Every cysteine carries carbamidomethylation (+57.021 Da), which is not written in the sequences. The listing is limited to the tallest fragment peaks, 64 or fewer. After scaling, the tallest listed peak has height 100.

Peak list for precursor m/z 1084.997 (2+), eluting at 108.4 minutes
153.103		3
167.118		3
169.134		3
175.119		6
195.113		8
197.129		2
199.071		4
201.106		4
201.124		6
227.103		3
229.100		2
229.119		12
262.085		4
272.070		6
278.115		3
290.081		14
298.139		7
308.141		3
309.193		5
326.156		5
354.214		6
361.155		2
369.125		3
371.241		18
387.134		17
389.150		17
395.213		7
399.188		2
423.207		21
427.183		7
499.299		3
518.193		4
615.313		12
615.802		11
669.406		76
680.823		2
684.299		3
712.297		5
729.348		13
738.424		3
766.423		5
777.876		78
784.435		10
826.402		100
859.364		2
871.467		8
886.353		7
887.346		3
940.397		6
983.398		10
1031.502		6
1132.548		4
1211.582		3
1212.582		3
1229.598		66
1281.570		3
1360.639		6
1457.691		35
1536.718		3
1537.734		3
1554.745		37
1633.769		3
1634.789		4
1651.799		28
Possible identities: {"VECEPPPMPTCSN[Deamidated]GLQPVR": 0.99}
Mods: deamidation on N13
Monoisotopic mass: 2167.9700 Da
Explained intensity: 86%
From protein: Mucin-2 (MUC2, Q02817)
Position in protein: 4556-4574
Taxon: Homo sapiens
Neutral mass: 2167.979 Da
Residues whose order the peaks leave open: V1-E2, G14-L15, P17-V18
Labelled peaks:
826.40  y15^2+
777.88  y14^2+
669.41  y6
1229.60  y11
1554.75  y14
1457.69  y13
1651.80  y15
423.21  int PPPM
371.24  y3
389.15  b3
387.13  int CEP
290.08  int EC
729.35  y13^2+
229.12  b2
784.44  y7
871.47  y8
195.11  int PP
175.12  y1
354.21  y3-NH3
940.40  b8
1031.50  y9
1360.64  y12
272.07  int EC-H2O
201.12  a2
326.16  int PPM
712.30  b6
1132.55  y10
262.09  int TC
201.11  int PM-CO
518.19  b4
499.30  y4
169.13  int PV-CO
227.10  int EP
167.12  int PP-CO
684.30  a6
1212.58  y11-NH3
369.13  int CEP-H2O
1211.58  y11-H2O
197.13  int PV
361.16  a3
680.82  y12^2+
229.10  int PM

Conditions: Sample species: Homo sapiens. Digestion protease: trypsin. Fragmentation = HCD.